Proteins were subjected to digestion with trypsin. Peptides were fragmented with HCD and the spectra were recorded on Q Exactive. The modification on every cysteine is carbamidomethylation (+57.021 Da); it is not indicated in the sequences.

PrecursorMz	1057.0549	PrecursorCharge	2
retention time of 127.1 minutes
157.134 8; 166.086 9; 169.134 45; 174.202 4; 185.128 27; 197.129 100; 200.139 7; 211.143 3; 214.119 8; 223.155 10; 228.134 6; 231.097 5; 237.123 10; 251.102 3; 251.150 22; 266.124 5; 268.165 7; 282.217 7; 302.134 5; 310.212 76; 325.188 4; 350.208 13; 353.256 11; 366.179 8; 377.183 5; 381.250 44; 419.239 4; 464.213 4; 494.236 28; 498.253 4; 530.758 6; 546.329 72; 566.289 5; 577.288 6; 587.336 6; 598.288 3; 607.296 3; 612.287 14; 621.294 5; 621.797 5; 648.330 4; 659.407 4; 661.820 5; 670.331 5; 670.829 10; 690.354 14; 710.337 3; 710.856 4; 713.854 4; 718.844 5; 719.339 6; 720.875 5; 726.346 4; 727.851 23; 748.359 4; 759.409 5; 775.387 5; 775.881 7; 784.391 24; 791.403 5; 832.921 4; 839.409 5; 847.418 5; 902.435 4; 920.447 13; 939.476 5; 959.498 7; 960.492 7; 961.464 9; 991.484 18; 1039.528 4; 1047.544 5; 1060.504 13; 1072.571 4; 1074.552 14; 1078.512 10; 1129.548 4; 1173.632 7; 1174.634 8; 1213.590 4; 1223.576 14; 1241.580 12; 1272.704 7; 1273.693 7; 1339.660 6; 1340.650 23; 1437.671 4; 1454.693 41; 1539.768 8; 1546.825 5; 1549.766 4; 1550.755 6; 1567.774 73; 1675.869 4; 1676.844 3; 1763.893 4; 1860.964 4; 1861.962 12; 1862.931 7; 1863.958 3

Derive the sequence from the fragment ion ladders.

From precursor m/z 1057.0549 and charge 2+, the neutral mass comes to 2112.095 Da.

y series, reading in from the C-terminus, initial value water plus a proton (19.018):
y1 166.086: +147.068 = F
y2 237.123: +71.037 = A
y3 350.208: +113.085 = L/I
y5 546.329: +196.121 = a gap that could be P + V
y6 659.407: +113.078 = L/I
The whole peptide (MH+) lies 1453.70 above the last y ion, matching an unresolved gap

The b-ion series, read from the N-terminus, with a start of 1.007 (one proton):
b ion 366.179: +365.172 = an unresolved gap
b ion 494.236: +128.057 = Q
b ion 690.354: +196.118 = a gap that could be P + V
b ion 791.403: +101.049 = T
b ion 920.447: +129.044 = E
b ion 991.484: +71.037 = A
b ion 1078.512: +87.028 = S
b ion 1241.580: +163.068 = Y
b ion 1340.650: +99.070 = V
b ion 1454.693: +114.043 = N
b ion 1567.774: +113.081 = L/I
b ion 1763.893: +196.119 = a gap that could be P + V
Gap between the last b ion and the whole peptide (MH+, less water): 331.20 = an unresolved gap

Partial sequence: [365.172]Q[196.118]TEASYVNL[196.119]LAF. I and L are not distinguished.

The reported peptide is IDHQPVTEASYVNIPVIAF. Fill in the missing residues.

365.172 = IDH (calculated 365.170)
196.118 = PV (calculated 196.121)
196.119 = PV (calculated 196.121)
Peptide mass: 2112.089 Da (calculated).

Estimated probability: 99%
Labelled peaks: 157.134 -> internal IA-CO, 166.086 -> y1+, 169.134 -> internal PV-CO, 185.128 -> internal IA, 197.129 -> internal PV, 200.139 -> internal NI-CO, 211.143 -> internal IP, 214.119 -> internal VN, 228.134 -> internal NI, 231.097 -> internal TE, 237.123 -> y2+, 251.102 -> internal SY, 266.124 -> internal HQ, 302.134 -> internal TEA, 310.212 -> internal IPV, 325.188 -> internal QPV, 350.208 -> y3+, 366.179 -> b3+, 377.183 -> internal YVN, 381.250 -> internal PVIA, 464.213 -> internal SYVN, 494.236 -> b4+, 498.253 -> internal PVTEA, 530.758 -> b10-H2O++, 546.329 -> y5+, 612.287 -> b11-H2O++, 621.294 -> b11++, 621.797 -> b11++ M+1, 659.407 -> y6+, 661.820 -> b12-H2O++, 670.829 -> b12++, 690.354 -> b6+, 718.844 -> b13-H2O++, 719.339 -> b13-NH3++, 727.851 -> b13++, 775.387 -> b14-H2O++, 775.881 -> b14-NH3++, 784.391 -> b14++, 791.403 -> b7+, 832.921 -> b15++, 902.435 -> b8-H2O+, 920.447 -> b8+, 991.484 -> b9+, 1060.504 -> b10-H2O+, 1078.512 -> b10+, 1213.590 -> a11+, 1223.576 -> b11-H2O+, 1241.580 -> b11+, 1340.650 -> b12+, 1437.671 -> b13-NH3+, 1454.693 -> b13+, 1549.766 -> b14-H2O+, 1550.755 -> b14-NH3+, 1567.774 -> b14+, 1763.893 -> b16+